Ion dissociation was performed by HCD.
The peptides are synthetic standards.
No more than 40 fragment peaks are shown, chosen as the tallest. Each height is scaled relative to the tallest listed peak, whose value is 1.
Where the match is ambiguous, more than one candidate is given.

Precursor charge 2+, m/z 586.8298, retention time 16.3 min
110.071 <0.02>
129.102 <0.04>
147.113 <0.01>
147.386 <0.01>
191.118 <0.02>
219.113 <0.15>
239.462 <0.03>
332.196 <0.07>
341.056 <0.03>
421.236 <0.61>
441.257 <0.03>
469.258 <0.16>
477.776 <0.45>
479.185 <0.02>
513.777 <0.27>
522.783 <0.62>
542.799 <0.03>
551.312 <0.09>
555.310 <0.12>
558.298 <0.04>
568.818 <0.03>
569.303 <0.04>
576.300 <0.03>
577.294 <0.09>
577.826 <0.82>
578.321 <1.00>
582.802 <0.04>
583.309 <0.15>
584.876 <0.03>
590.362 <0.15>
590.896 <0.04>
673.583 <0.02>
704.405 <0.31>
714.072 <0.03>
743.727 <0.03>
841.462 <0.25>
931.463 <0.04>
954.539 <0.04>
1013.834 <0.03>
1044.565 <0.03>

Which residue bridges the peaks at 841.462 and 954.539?
The gap comes to 113.077. The residue that fits is leucine or isoleucine (L/I), residue mass 113.084.

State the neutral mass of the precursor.
1171.645 Da = 2 × (m/z − 1.00728).

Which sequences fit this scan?
AFIHNSSLRK, very high, 99%

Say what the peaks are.
y1 = 147.113, y5 = 590.362, y6 = 704.405, y7 = 841.462, y7++ = 421.236, y8 = 954.539, y8++ = 477.776, y9++ = 551.312, b2 = 219.113, b3 = 332.196, b4 = 469.258, b9++ = 513.777, y1-H2O = 129.102, y9-NH3++ = 542.799, a2 = 191.118, a4 = 441.257, p-H2O++ = 577.826, p-NH3++ = 578.321, imm H = 110.071